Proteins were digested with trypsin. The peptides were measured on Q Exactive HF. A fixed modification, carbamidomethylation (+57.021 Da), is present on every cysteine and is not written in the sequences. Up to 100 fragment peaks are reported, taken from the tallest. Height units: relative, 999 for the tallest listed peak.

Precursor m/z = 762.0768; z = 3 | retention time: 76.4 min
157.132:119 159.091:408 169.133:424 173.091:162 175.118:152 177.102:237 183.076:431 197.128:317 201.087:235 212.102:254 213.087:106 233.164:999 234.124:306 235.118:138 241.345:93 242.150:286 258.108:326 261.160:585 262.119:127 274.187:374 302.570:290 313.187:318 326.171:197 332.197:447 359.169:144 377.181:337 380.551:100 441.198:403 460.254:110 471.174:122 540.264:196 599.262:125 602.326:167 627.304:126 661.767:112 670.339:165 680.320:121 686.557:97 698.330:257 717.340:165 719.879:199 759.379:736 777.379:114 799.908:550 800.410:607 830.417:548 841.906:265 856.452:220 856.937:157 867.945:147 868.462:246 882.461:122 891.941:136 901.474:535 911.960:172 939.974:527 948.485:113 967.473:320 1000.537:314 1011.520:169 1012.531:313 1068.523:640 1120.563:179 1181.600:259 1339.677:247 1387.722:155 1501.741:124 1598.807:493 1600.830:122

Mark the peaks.
175.118 [y1] | 233.164 [a2] | 261.160 [b2] | 274.187 [y2] | 313.187 [int ALQ] | 326.171 [int IPD] | 332.197 [b3] | 460.254 [int FALQ] | 471.174 [int PDEE] | 602.326 [y5] | 717.340 [y6] | 799.908 [y14(2+)] | 800.410 [y14(2+) M+1] | 856.452 [y15(2+)] | 901.474 [y8] | 911.960 [y16-NH3(2+)] | 1000.537 [y9] | 1012.531 [y18(2+)] | 1501.741 [y13] | 1598.807 [y14]

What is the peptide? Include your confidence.
IFALQIPDEEKVAIDVNDVR
Posterior probability: 99%